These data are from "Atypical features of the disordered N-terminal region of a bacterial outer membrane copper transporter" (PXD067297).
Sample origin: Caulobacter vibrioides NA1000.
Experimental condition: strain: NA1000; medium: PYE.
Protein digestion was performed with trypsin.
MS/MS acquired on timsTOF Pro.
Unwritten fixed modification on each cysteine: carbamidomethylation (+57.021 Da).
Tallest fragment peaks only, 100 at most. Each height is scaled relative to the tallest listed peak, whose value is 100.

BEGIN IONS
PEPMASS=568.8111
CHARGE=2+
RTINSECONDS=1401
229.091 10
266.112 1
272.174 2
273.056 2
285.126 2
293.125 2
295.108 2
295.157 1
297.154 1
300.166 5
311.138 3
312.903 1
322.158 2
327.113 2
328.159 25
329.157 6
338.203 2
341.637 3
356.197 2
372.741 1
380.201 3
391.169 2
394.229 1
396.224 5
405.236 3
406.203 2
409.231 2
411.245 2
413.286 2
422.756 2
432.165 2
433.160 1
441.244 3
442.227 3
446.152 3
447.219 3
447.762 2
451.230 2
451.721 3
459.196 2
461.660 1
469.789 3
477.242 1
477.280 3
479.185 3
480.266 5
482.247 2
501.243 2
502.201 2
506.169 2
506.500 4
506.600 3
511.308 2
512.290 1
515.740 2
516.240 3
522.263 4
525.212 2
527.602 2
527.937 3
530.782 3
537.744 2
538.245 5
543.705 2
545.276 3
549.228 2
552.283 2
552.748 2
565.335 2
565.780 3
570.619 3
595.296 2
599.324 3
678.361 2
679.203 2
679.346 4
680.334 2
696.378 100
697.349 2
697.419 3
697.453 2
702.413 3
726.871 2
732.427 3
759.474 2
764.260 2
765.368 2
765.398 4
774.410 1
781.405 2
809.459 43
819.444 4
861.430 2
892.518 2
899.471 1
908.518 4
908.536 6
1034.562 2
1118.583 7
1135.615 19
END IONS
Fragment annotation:
- 229.091: b2+
- 300.166: y5++
- 311.138: b3-NH3+
- 328.159: b3+
- 396.224: y7-H2O++
- 405.236: y7++
- 411.245: y3+
- 441.244: b4+
- 512.290: y4+
- 522.263: int. PSTVH
- 599.324: y5+
- 678.361: y6-H2O+
- 679.346: y6-NH3+
- 696.378: y6+
- 809.459: y7+
- 908.536: y8+
Suggested sequence: NNVLPSTVHR
Posterior probability: 0.99
Formula: C48H81N17O15 | Theoretical neutral mass: 1135.6098 Da | Backbone bonds with an ion: 6 of 9 | Protein: 2-oxoglutarate-dependent ethylene/succinate-forming enzyme (CCNA_00200, A0A0H3C4P2) | Measured neutral mass: 1135.608 Da | Specificity: one end was not made by the enzyme | Stretches of unproven order: V8-R10